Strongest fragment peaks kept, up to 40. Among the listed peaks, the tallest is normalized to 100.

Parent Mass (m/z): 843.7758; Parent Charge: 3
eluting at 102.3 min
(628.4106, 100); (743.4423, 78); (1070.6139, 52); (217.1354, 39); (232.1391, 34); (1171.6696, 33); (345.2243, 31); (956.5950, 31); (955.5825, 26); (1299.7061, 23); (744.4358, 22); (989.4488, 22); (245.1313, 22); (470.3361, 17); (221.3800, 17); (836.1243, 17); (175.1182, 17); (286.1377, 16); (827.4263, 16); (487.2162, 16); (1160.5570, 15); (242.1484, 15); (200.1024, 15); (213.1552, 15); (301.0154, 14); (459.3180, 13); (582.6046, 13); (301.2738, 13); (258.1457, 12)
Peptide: LMEGASGTEIVAAQTDLVDGLIIGR, probability 90%
PTMs: none | Matched intensity: 69% | Cleavages seen: 11 of 24 | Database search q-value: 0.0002 | Protein's organism: Nitrospira moscoviensis | Order not fixed by the main ion series: L1-M2, E3-I10, V11-A13, L17-V18, G20-I22
Annotation: 175.1182 = y1; 200.1024 = int AQ; 217.1354 = a2; 232.1391 = y2; 242.1484 = int VAA; 245.1313 = b2; 286.1377 = int DGL; 345.2243 = y3; 628.4106 = y6; 743.4423 = y7; 955.5825 = y9; 989.4488 = b10; 1070.6139 = y10; 1171.6696 = y11; 1299.7061 = y12

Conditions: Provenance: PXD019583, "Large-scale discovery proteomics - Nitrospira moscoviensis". The sample was prepared from Nitrospira moscoviensis. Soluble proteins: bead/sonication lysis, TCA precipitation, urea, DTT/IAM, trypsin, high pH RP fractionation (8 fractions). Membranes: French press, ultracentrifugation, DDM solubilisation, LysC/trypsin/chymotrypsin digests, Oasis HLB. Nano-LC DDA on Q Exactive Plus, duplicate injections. The protease used was trypsin.